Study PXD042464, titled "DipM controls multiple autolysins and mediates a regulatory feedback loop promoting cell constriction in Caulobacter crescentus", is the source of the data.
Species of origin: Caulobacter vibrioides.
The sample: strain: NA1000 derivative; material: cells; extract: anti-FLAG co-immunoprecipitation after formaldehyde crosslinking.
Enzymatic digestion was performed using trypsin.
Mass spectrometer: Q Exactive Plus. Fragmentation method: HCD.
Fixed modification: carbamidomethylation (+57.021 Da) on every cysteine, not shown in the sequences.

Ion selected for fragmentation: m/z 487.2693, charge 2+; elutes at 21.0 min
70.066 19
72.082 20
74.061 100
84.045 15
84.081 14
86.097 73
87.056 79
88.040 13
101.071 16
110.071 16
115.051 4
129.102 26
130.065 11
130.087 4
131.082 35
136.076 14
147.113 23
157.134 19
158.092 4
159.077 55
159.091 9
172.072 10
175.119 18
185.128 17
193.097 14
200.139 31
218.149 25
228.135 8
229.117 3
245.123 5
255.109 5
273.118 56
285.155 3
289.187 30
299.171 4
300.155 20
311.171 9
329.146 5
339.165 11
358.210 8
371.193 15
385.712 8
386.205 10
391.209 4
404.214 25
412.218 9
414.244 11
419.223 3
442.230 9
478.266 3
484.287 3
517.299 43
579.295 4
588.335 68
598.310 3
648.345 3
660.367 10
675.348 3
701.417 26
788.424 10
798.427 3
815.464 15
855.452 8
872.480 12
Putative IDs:
#1 TGNLALDAAK: confident, 99%
PTMs: none | Precursor error: +0.0 ppm | Explained intensity: 77% | Protein's organism: Caulobacter vibrioides | Stretches of unproven order: none
Fragment matches: 147.113 y1, 218.149 y2, 289.187 y3, 404.214 y4, 517.299 y5, 588.335 y6, 701.417 y7, 815.464 y8, 872.480 y9, 159.077 b2, 273.118 b3, 386.205 b4, 129.102 y1-18, 130.087 y1-17, 200.139 y2-18, 798.427 y8-17, 855.452 y9-17, 255.109 b3-18, 74.061 a1, 131.082 a2, 245.123 a3, 358.210 a4, 478.266 parent-18^2, 157.134 int(LA-28), 172.072 int(GN), 185.128 int(LA), 228.135 int(NL), 229.117 int(LD), 285.155 int(GNL), 299.171 int(NLA), 300.155 int(ALD), 371.193 int(ALDA), 84.081 imm K-17, 86.097 imm L/I, 87.056 imm N, 88.040 imm D